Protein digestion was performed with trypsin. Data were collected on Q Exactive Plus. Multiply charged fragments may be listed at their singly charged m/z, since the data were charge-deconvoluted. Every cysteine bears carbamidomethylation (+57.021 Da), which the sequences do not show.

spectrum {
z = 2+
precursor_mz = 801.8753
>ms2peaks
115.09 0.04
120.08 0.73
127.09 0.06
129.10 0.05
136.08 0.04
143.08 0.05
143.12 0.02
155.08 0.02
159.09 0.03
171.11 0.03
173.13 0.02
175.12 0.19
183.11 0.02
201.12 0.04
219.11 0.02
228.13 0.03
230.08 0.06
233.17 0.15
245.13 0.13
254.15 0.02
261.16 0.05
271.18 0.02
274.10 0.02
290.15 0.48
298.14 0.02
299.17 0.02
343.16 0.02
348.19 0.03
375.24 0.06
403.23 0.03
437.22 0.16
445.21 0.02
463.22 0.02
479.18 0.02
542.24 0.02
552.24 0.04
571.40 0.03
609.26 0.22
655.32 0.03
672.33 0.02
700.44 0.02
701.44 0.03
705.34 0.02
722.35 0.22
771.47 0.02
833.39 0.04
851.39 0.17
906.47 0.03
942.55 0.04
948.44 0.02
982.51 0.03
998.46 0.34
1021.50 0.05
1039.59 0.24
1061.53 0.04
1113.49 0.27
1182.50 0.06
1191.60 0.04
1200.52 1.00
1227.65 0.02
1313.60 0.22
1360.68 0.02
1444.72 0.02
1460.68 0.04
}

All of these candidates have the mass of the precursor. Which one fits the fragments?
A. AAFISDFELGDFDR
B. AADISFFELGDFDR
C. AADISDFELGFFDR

Answer: A
Matching the b and y ions to the spectrum gives 14 for A, 11 for B and 6 for C.

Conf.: 0.99
Annotated peaks: 1200.52 -> y10; 120.08 -> imm F; 290.15 -> b3; 998.46 -> y8; 1113.49 -> y9; 722.35 -> y6; 1313.60 -> b12; 609.26 -> y5; 175.12 -> y1; 851.39 -> y7; 437.22 -> y3; 233.17 -> int. FI-28; 1182.50 -> y10-18; 375.24 -> a4; 143.08 -> b2; 261.16 -> int. FI; 201.12 -> int. IS; 1460.68 -> y12; 115.09 -> a2; 552.24 -> y4; 348.19 -> int. FIS; 403.23 -> b4; 171.11 -> int. LG; 143.12 -> int. LG-28; 219.11 -> int. AF; 463.22 -> int. FISD; 173.13 -> int. IS-28; 479.18 -> int. SDFE; 183.11 -> int. IS-18